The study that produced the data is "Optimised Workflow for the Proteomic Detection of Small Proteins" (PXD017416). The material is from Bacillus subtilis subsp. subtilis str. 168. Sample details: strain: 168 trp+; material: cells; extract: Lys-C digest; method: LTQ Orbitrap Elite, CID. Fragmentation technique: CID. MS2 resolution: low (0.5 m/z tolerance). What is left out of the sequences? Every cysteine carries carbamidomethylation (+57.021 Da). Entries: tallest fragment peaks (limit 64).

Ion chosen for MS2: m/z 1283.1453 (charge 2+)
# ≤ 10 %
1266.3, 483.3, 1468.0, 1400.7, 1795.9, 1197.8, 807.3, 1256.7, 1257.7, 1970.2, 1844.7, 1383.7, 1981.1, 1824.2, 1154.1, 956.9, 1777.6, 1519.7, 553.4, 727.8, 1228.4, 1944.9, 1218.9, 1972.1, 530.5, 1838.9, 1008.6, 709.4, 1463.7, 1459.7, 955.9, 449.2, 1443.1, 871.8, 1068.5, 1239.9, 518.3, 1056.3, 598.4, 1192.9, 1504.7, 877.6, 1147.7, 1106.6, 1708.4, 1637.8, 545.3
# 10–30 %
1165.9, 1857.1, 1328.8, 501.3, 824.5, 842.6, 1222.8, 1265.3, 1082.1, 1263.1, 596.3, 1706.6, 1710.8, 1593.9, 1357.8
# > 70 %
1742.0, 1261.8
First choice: [+43.0058]-GAHSAEIDPSTQYPIIDLLPEQK - more likely than not
Fragment assignments:
449.2: b5-H2O
483.3: y4-H2O
501.3: y4
596.3: b6
709.4: b7
824.5: y7-H2O or b8
842.6: y7
1008.6: b10
1165.9: y10
1197.8: y21++
1328.8: y11
1383.7: b13-NH3
1400.7: b13
1593.9: b15-NH3
1742.0: y15
1838.9: b17
1857.1: y16
1970.2: y17